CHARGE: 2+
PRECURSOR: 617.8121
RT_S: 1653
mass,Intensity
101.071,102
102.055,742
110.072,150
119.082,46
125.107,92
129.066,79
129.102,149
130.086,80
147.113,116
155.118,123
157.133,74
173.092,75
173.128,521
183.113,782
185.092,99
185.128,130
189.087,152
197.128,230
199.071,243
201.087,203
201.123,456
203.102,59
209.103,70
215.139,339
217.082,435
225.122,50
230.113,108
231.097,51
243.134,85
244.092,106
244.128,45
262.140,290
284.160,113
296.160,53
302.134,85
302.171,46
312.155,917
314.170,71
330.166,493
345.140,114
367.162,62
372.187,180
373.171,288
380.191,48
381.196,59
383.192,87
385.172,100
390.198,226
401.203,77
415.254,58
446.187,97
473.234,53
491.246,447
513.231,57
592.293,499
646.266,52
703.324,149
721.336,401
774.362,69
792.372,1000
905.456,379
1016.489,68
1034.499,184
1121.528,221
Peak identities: {"y1 +K": 147.113, "y2 +D": 262.140, "y3 +Q": 390.198, "y4 +T": 491.246, "y5 +T": 592.293, "y6 +E": 721.336, "y7 +A": 792.372, "y8 +I": 905.456, "y9 +E": 1034.499, "y10 +S": 1121.528, "b2 +LS": 201.123, "b3 +E": 330.166, "y1-H2O": 129.102, "y1-NH3": 130.086, "y2-H2O": 244.128, "y3-H2O": 372.187, "y3-NH3": 373.171, "y4-H2O": 473.234, "y6-H2O": 703.324, "y7-H2O": 774.362, "y9-H2O": 1016.489, "b2-H2O": 183.113, "b3-H2O": 312.155, "a2": 173.128, "a3": 302.171, "internal-IA-CO": 157.133, "internal-AE-CO": 173.092, "internal-TT-H2O": 185.092, "internal-IA": 185.128, "internal-SE-CO": 189.087, "internal-SE-H2O": 199.071, "internal-AE": 201.087, "internal-TT": 203.102, "internal-EI-CO": 215.139, "internal-SE": 217.082, "internal-EI-H2O": 225.122, "internal-TQ": 230.113, "internal-ET": 231.097, "internal-EI": 243.134, "internal-QD": 244.092, "internal-EIA-H2O": 296.160, "internal-AET": 302.134, "internal-EIA": 314.170, "internal-TQD": 345.140, "internal-SEIA": 401.203, "internal-TTQD": 446.187, "imm Q": 101.071, "imm E": 102.055}
Leading candidate: LSEIAETTQDK, almost certain, 99%
Formula: C51H87N13O22; Calculated mass: 1233.6089 Da; Share of listed intensity explained: 89%; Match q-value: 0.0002; Observed mass: 1233.610 Da

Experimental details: Source organism: Synechococcus elongatus PCC 7942 = FACHB-805. Proteins were cut into peptides with trypsin. Mass spectrometer: Q Exactive.